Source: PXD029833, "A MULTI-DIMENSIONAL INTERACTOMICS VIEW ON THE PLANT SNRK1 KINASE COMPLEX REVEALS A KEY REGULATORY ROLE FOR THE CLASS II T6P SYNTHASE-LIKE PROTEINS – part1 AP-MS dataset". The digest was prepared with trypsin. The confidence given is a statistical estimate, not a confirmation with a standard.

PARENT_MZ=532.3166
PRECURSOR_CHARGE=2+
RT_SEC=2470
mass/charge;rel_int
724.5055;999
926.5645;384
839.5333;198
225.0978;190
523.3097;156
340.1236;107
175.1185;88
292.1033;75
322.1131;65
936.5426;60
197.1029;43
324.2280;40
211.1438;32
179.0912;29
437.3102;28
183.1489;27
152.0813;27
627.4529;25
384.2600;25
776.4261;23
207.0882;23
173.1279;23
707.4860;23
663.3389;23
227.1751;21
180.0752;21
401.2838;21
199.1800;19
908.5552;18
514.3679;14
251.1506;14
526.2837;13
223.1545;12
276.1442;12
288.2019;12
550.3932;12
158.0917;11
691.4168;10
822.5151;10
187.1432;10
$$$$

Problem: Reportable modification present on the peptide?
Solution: No, nothing to report.

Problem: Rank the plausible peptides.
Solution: HSDPLLLIR, probability 0.99

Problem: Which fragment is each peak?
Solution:
mz,ion
158.0917,y1-NH3
175.1185,y1
183.1489,int(PL-CO)
197.1029,a2
199.1800,int(LL-CO)
207.0882,b2-H2O
211.1438,int(PL)
225.0978,b2
227.1751,int(LL)
288.2019,y2
322.1131,b3-H2O
324.2280,int(PLL)
340.1236,b3
384.2600,y3-NH3
401.2838,y3
437.3102,int(PLLL)
514.3679,y4
523.3097,precursor-H2O++
550.3932,int(PLLLI)
627.4529,y5
663.3389,b6
707.4860,y6-NH3
724.5055,y6
776.4261,b7
839.5333,y7
908.5552,y8-H2O
926.5645,y8

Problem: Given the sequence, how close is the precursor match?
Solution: Theoretical m/z = 532.3166, thus error = +0.1 ppm.